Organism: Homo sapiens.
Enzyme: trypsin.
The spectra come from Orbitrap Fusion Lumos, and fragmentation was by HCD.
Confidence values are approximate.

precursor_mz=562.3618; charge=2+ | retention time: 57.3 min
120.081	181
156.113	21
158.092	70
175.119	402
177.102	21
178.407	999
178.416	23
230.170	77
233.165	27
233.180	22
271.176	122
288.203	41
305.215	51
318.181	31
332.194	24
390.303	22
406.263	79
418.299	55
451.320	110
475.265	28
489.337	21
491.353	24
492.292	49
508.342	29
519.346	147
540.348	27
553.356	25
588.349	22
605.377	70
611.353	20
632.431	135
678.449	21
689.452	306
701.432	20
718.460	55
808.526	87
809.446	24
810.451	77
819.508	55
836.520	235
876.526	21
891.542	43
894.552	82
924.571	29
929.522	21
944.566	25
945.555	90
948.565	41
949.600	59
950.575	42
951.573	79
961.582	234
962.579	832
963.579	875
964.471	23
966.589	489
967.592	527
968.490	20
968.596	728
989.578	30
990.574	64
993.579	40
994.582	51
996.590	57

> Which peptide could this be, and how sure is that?
(+304.21)-TLIGFLR, 99%

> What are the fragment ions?
120.081 is immonium F, 158.092 is y1-NH3, 175.119 is y1, 271.176 is y2-NH3, 288.203 is y2, 305.215 is intact tag, 318.181 is int. IGF, 406.263 is b1, 475.265 is y4-NH3, 491.353 is a2, 492.292 is y4, 519.346 is b2, 553.356 is p-H2O++, 588.349 is y5-NH3, 605.377 is y5, 632.431 is b3, 689.452 is b4, 701.432 is y6-NH3, 718.460 is y6, 808.526 is a5, 836.520 is b5, 949.600 is b6

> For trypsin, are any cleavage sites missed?
It has none.